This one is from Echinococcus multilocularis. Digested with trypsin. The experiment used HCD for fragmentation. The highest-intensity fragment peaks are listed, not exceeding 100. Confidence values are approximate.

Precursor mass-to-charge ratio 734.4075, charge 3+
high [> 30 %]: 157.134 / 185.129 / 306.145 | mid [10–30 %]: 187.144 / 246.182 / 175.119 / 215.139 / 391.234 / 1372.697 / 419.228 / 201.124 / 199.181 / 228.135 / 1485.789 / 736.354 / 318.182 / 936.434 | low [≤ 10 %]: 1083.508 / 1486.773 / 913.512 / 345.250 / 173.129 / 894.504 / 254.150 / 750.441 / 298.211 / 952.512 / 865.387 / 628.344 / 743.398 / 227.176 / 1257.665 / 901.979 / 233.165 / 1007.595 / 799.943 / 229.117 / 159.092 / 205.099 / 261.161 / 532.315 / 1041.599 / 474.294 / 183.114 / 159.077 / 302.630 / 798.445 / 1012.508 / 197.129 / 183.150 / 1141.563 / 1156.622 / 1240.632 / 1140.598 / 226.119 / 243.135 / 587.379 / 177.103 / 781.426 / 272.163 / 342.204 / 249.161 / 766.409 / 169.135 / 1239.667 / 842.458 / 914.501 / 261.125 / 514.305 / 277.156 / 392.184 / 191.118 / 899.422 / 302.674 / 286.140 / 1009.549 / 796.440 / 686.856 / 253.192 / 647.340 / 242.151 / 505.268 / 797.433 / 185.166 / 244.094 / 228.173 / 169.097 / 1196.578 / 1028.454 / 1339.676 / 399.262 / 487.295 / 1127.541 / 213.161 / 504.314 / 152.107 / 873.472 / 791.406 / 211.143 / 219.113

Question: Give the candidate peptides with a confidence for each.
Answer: ALLTGFIIDTDKYYLEVVK, 0.99

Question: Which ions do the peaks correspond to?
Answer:
246.182  y2
345.250  y3
173.129  y3(2+)
474.294  y4
587.379  y5
750.441  y6
913.512  y7
1041.599  y8
1156.622  y9
1257.665  y10
1372.697  y11
686.856  y11(2+)
1485.789  y12
743.398  y12(2+)
799.943  y13(2+)
873.472  y14(2+)
901.979  y15(2+)
952.512  y16(2+)
185.129  b2
298.211  b3
399.262  b4
228.173  y2-H2O
1239.667  y10-H2O
1240.632  y10-NH3
157.134  a2
254.150  int(LTG-H2O)
272.163  int(LTG)
306.145  int(TGF)
318.182  int(GFI)
342.204  int(IID)
419.228  int(LTGF)
505.268  int(YLEV)

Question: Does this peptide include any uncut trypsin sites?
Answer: Yes, 1; the enzyme did not cut after K12.

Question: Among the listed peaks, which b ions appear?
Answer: b2, b3 and b4.